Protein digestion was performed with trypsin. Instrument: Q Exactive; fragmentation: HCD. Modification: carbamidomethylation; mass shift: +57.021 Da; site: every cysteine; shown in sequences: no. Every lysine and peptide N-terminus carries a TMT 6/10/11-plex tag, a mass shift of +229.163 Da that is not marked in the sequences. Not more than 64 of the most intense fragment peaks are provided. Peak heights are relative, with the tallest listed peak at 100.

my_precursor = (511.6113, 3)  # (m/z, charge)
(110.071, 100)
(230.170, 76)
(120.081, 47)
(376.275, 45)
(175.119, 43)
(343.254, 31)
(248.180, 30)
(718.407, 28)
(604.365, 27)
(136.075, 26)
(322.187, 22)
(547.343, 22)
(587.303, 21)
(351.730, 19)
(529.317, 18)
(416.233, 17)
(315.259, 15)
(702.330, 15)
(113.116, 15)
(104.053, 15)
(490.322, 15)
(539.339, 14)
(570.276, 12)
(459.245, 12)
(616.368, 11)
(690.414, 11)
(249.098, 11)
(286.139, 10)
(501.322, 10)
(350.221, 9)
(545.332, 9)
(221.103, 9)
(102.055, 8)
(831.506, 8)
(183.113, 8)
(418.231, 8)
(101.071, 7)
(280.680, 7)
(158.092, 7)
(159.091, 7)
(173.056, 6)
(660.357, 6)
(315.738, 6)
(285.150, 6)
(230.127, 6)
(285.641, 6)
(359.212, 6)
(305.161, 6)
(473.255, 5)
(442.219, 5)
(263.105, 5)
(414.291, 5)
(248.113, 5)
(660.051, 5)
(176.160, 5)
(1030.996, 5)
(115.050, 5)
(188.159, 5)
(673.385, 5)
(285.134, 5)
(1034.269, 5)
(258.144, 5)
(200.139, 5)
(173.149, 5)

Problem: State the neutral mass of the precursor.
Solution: Using (m/z − 1.00728) × 3, the mass is 1531.812 Da.

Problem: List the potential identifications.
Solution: LFGGNLDQHFR (0.99)

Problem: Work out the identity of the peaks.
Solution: H immonium = 110.07; whole tag = 230.17; F immonium = 120.08; y1 = 175.12; b1 = 343.25; b5 = 718.41; b4 = 604.37; y2 = 322.19; b3 = 547.34; y4 = 587.30; a1 = 315.26; y5 = 702.33; b2 = 490.32; y4-NH3 = 570.28; y3 = 459.25; a5 = 690.41; Q immonium = 101.07; y1-NH3 = 158.09; y3++ = 230.13; y4-NH3++ = 285.64; y2-NH3 = 305.16; y3-NH3 = 442.22; internal GG = 115.05; internal HF = 285.13

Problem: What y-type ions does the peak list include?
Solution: y1, y2, y3, y4 and y5.